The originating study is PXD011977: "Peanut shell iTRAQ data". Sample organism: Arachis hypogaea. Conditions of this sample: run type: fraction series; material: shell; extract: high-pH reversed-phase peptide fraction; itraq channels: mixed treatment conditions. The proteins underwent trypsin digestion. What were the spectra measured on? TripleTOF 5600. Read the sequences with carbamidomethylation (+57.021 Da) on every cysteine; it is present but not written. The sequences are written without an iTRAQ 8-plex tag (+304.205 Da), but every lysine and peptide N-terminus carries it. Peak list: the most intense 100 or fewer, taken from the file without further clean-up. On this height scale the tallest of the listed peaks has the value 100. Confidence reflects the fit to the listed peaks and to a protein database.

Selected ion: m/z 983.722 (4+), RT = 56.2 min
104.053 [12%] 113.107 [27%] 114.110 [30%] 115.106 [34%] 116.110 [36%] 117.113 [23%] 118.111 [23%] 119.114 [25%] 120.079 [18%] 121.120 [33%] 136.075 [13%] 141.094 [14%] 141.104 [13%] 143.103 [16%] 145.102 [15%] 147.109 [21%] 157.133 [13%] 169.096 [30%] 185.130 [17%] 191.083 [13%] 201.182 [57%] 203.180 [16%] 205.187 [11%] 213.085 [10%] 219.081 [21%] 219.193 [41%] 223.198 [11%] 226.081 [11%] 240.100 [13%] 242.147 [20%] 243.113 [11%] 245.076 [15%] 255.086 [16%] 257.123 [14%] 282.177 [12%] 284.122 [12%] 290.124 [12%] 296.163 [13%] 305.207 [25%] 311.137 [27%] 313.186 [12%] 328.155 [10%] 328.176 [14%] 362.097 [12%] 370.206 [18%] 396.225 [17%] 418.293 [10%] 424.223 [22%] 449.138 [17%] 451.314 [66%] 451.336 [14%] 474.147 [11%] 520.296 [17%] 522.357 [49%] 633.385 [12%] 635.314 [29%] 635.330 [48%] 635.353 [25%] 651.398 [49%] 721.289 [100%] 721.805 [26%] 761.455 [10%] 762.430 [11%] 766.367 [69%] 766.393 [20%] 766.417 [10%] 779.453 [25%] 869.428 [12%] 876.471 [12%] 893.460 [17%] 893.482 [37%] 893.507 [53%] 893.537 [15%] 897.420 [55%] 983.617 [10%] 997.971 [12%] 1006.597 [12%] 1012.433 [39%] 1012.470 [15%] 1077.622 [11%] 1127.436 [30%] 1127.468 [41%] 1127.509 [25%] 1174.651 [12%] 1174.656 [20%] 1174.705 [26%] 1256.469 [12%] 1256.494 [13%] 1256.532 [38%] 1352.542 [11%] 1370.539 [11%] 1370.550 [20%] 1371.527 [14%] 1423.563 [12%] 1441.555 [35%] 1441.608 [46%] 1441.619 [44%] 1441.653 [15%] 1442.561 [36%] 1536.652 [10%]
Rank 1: TNDMMDDENALLQQALAMSMDDPAINQEAK
P(correct): 0.99
Alternative assignments: none close
Modifications: only the fixed ones | Molecular formula: C148[13C]14H267N43[15N]2O59S4 | Share of listed intensity explained: 45% | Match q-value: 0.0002 | Source protein: 26S proteasome non-ATPase regulatory subunit 4 homolog (Ahy_A01g003961, A0A445EUE2) | Organism: Arachis hypogaea | Neutral mass: 3930.859 Da
What each peak is: 104.053 (imm. M), 113.107 (tag reporter), 114.110 (tag reporter), 115.106 (tag reporter), 116.110 (tag reporter), 117.113 (tag reporter), 118.111 (tag reporter), 119.114 (tag reporter), 121.120 (tag reporter), 284.122 (int(DPA)), 313.186 (int(QAL)), 370.206 (int(LQQ)), 396.225 (int(PAIN)), 451.314 (y1), 474.147 (int(DDEN)), 520.296 (b2), 522.357 (y2), 633.385 (y3-H2O), 635.330 (b3), 651.398 (y3), 761.455 (y4-H2O), 762.430 (y4-NH3), 766.367 (b4), 779.453 (y4), 876.471 (y5-NH3), 893.507 (y5), 897.420 (b5), 1006.597 (y6), 1012.433 (b6), 1077.622 (y7), 1127.468 (b7), 1174.656 (y8), 1256.494 (b8), 1352.542 (b9-H2O), 1370.550 (b9), 1423.563 (b10-H2O), 1441.608 (b10), 1536.652 (b11-H2O)